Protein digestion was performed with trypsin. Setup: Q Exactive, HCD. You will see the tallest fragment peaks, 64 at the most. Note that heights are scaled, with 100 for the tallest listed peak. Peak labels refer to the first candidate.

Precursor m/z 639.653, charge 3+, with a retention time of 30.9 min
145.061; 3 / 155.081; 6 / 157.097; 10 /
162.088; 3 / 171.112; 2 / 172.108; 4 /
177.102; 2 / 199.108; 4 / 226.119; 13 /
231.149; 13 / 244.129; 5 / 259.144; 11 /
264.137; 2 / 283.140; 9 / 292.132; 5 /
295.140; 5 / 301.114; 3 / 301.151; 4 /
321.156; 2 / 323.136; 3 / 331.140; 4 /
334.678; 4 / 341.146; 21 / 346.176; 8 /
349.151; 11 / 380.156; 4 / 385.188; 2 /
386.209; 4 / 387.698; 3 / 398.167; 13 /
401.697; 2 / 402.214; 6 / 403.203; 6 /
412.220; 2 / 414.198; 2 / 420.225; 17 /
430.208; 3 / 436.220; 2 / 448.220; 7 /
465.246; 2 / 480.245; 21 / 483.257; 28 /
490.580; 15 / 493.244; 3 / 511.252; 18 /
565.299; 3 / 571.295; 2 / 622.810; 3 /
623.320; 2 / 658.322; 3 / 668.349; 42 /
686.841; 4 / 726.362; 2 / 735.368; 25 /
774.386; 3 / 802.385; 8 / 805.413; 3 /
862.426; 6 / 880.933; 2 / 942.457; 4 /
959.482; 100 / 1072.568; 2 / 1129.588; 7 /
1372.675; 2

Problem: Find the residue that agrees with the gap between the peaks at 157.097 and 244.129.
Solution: Gap 87.032: serine (S), residue mass 87.032.

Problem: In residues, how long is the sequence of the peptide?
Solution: Residue count: 21.

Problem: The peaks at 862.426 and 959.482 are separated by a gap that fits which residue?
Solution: Subtraction gives 97.056, which matches the residue mass of proline (P) (97.053).

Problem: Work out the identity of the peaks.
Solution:
145.061	internal SG
155.081	internal PG
157.097	b(2)
171.112	internal GI
226.119	b(3)-H2O
244.129	b(3)
283.140	b(4)-H2O
292.132	internal SGF
301.114	internal GADG
301.151	b(4)
334.678	y(7)++
341.146	internal PGAD
398.167	internal PGADG
403.203	y(8)++
420.225	a(5)
430.208	b(5)-H2O
448.220	b(5)
480.245	y(10)++
511.252	internal PGADGI
565.299	y(12)++
571.295	y(6)
622.810	y(13)++
668.349	y(7)
686.841	y(15)++
726.362	y(16)-H2O++
735.368	y(16)++
805.413	y(8)
862.426	y(9)
880.933	y(19)++
942.457	y(10)-NH3
959.482	y(10)
1072.568	y(11)
1129.588	y(12)
1372.675	y(15)

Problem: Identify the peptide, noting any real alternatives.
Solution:
  GVSGFPGADGIPGHPGQGGPR - almost certain, 99%

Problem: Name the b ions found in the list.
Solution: b2, b3, b4 and b5.

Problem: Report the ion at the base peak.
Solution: What appears at m/z 959.482 is y(10), namely the last 10 residues (PGHPGQGGPR), charge 1+.